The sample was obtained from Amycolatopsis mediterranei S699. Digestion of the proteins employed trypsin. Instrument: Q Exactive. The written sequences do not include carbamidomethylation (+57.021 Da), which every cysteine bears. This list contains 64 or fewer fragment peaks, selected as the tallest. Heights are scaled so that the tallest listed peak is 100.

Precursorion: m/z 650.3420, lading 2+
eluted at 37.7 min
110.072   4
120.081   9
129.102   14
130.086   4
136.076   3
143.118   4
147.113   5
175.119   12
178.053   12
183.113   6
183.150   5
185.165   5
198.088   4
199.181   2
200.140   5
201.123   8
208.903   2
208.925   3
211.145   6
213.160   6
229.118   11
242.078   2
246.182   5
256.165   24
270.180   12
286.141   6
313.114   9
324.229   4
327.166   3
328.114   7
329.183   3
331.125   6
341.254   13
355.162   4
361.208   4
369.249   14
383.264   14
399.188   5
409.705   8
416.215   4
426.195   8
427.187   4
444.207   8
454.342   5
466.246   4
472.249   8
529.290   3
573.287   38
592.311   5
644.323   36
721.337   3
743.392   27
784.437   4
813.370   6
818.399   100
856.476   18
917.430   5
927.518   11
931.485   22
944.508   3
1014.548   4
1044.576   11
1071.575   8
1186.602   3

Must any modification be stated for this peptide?
Nope.

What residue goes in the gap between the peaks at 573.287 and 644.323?
Gap: 71.036 | Match: alanine (A) | Residue mass: 71.037

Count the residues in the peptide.
A total of 13 residues.

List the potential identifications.
  LDGSALVAPDDVK: 99%

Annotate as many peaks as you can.
573.287 y5
644.323 y6
743.392 y7
856.476 y8
129.102 y1-H2O
229.118 b2
927.518 y9
1071.575 y11
426.195 b5-H2O
444.207 b5
201.123 a2
328.114 PDD internal
331.125 DGSA internal
286.141 b3
147.113 y1
246.182 y2
130.086 y1-NH3
1014.548 y10
416.215 a5
355.162 b4-H2O
361.208 y3
1186.602 y12
329.183 GSAL internal
Likely co-fragmented peptide: VGVILPETASSAR (2+, m/z 650.37): y1 175.119, b3 256.165, b4 369.249, y8 818.399, y9 931.485